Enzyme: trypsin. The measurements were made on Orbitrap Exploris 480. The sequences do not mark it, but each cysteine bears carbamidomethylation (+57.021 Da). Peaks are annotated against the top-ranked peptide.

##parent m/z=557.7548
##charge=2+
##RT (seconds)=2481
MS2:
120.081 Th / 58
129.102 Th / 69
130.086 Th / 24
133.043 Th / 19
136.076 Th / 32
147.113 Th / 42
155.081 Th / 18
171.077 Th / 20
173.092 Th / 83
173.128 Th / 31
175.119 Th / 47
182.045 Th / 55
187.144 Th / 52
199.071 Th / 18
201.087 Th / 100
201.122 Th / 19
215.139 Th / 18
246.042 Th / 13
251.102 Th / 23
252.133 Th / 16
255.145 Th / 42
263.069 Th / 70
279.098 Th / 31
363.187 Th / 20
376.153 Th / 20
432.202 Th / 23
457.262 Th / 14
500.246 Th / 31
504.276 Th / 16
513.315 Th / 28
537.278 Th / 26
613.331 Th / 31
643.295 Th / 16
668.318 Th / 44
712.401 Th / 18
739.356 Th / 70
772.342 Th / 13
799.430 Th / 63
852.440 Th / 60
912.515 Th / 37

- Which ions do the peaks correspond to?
  175.119	y1
537.278	y4
668.318	y5
739.356	y6
852.440	y7
500.246	y8^2
263.069	b2
376.153	b3
199.071	b2-CH4SO
136.076	Imm-Y

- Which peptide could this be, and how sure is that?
  DM(+15.99)LAMAQYR
Confidence: 0.99

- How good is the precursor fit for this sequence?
  +0.3 ppm, based on a calculated m/z of 557.7546.